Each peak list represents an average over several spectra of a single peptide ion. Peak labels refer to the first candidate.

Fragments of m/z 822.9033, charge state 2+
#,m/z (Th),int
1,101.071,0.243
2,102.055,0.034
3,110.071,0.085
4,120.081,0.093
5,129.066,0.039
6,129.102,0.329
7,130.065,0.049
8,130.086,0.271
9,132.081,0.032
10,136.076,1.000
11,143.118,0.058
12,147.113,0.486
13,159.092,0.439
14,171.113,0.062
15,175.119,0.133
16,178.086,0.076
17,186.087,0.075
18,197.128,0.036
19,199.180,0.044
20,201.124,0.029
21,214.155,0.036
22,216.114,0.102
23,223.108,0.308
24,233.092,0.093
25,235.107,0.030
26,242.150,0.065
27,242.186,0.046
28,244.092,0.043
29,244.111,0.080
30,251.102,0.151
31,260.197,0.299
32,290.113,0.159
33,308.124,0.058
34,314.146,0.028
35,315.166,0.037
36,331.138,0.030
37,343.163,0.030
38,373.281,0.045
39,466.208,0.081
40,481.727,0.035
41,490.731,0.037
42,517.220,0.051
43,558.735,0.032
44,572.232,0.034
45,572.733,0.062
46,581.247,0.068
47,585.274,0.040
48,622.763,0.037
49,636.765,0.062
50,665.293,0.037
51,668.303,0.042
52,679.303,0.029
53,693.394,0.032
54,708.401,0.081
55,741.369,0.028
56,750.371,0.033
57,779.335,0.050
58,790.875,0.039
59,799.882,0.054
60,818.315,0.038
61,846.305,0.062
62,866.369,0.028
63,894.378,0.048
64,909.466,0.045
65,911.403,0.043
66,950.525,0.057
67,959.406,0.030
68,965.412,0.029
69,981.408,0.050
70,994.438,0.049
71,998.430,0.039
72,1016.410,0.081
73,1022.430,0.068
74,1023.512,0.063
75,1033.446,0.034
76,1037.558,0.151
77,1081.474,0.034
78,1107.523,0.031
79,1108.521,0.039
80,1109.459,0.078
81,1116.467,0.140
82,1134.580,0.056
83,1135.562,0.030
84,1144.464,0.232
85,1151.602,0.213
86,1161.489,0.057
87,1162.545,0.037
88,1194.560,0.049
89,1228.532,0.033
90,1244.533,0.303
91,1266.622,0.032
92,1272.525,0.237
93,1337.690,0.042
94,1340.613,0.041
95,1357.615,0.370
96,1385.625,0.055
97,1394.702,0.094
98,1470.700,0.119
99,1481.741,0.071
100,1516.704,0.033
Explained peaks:
136.076,immonium Y
147.113,y1
159.092,immonium W
1357.615,a12
129.102,y1-H2O
223.108,a2
1244.533,a11
260.197,y2
130.086,y1-NH3
101.071,immonium Q
1272.525,b11
1144.464,b10
1151.602,y10
290.113,b3-H2O
251.102,b2
1037.558,y9
1116.467,a10
216.114,int GW-CO
1394.702,y12
233.092,b2-H2O
1016.410,b9
244.111,int GW
186.087,int GQ
1481.741,y13
242.150,int QI
171.113,int LG
846.305,b7
308.124,b3
143.118,int LG-CO
950.525,y8
1134.580,y10-NH3
1385.625,b12
242.186,y2-H2O
373.281,y3
1337.690,y11
818.315,a7
214.155,int QI-CO
331.138,int SGW
314.146,int GQQ
741.369,y13(2+)
Likeliest peptide: YSGWNSELGQQILK and a sodium ion in place of a proton (+21.982 Da), position not fixed by the fragments
Match probability: 99%
Protein: Xylose isomerase (xylA, P00944) | Residues: 387-400

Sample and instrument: Origin (species): Escherichia coli. Peptides were fragmented with HCD.